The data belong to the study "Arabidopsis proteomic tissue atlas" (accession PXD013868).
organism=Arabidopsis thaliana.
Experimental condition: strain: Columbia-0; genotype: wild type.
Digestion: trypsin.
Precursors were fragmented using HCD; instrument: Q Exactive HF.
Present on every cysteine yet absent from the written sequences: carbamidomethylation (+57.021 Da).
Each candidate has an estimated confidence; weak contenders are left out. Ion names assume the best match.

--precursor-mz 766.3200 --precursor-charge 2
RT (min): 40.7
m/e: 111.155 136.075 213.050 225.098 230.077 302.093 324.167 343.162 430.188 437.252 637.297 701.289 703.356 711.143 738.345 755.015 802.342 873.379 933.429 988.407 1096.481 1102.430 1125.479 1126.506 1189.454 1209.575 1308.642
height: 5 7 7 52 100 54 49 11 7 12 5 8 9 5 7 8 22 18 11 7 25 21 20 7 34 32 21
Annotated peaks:
y5	701.29
y6 +T	802.34
y7 +A	873.38
y8 +D	988.41
b2 +DN	230.08
b3 +L	343.16
b4 +S	430.19
y5-64	637.30
y6-64	738.35
y10-64	1125.48
b2-17	213.05
imm. Y	136.08
Candidates, best first:
* DNLSNDATDM[Oxidation]TYR (prob. 99%)
Modified residues: oxidation on M10; Mass error: -0.1 ppm; Bond coverage: 7 of 12; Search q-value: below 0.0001; Neutral mass: 1530.625 Da; Order taken from the database: D1-N2, D9-R13
Likely interfering peptide: SHVIYAEEEAAGTR (2+), giving b2 225.10, b3 324.17, b4 437.25, y9 933.43, y11 1209.58, y12 1308.64